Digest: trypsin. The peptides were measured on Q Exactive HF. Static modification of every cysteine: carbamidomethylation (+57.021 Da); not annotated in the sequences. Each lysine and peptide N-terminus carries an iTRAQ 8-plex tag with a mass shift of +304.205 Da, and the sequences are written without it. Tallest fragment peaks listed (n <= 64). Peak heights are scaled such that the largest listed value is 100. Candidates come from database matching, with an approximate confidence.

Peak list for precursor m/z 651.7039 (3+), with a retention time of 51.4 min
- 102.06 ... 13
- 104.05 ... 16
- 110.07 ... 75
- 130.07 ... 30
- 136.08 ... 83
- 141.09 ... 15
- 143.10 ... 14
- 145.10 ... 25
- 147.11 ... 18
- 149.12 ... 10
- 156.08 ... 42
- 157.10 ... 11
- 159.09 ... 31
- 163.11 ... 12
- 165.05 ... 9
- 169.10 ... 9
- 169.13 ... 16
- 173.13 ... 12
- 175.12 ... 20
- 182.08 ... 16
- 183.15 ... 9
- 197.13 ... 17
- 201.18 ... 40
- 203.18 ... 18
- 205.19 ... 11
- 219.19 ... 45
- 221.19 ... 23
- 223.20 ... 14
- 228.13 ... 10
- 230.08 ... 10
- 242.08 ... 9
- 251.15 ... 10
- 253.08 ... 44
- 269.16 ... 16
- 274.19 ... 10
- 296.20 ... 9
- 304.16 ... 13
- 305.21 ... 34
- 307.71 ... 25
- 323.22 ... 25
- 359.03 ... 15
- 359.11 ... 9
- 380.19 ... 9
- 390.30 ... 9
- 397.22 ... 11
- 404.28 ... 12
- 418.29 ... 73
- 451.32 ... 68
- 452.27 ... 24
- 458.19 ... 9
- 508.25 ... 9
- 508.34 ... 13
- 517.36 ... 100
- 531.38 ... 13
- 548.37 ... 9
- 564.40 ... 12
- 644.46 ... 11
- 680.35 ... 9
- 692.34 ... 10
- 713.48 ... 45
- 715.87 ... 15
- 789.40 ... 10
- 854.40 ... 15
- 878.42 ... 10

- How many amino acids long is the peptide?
  The peptide is 15 residues long.

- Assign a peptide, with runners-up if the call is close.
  {"IVPVVSSINDEVQIH": 0.99}

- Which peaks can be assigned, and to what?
  102.06 [immonium E], 110.07 [immonium H], 156.08 [y1], 251.15 [y2-H2O], 269.16 [y2], 296.20 [int(VPV)], 304.16 [y5-H2O^2], 380.19 [y3-NH3], 390.30 [a1], 397.22 [y3], 418.29 [b1], 458.19 [int(NDEV)], 517.36 [b2], 713.48 [b4], 854.40 [y7]

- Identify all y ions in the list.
  y1, y2, y3 and y7.

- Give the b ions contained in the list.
  b1, b2 and b4.